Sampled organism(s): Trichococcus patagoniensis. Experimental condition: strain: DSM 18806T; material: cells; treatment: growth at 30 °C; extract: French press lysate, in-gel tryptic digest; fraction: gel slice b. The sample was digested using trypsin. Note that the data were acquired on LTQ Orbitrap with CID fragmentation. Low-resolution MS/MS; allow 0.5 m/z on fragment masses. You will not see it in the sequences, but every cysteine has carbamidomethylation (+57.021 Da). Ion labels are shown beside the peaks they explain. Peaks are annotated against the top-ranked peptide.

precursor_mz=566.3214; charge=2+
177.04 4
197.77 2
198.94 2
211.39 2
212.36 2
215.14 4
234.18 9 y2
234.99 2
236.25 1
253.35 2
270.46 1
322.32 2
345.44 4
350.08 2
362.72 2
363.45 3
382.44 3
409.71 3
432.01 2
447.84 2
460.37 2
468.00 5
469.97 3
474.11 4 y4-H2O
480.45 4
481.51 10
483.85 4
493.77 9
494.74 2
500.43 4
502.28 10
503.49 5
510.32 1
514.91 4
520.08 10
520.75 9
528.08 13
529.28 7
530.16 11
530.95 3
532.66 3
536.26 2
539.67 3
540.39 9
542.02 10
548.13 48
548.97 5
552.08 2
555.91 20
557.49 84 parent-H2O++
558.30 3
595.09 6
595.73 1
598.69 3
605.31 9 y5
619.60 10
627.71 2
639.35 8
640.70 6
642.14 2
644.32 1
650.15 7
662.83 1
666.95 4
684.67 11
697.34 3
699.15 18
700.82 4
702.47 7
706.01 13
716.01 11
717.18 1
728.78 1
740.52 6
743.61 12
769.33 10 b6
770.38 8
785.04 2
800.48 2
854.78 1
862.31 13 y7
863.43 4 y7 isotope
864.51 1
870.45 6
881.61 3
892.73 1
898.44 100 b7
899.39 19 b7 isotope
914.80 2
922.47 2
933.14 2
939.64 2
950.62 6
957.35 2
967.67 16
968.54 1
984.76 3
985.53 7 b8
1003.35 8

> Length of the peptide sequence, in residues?
9 residues in total.

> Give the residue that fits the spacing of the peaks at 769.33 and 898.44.
Gap of 129.11 observed, consistent with residue mass 129.04 for glutamate (E).

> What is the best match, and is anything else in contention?
IRKELEESK (highly likely)

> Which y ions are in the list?
y2, y5 and y7.

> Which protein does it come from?
Trigger factor (tig, A0A2T5ILQ5), residues 271 to 279.

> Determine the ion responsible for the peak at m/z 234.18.
The m/z 234.18 peak is y2, meaning the last 2 residues (SK), charge 1+.

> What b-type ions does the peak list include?
b6, b7 and b8.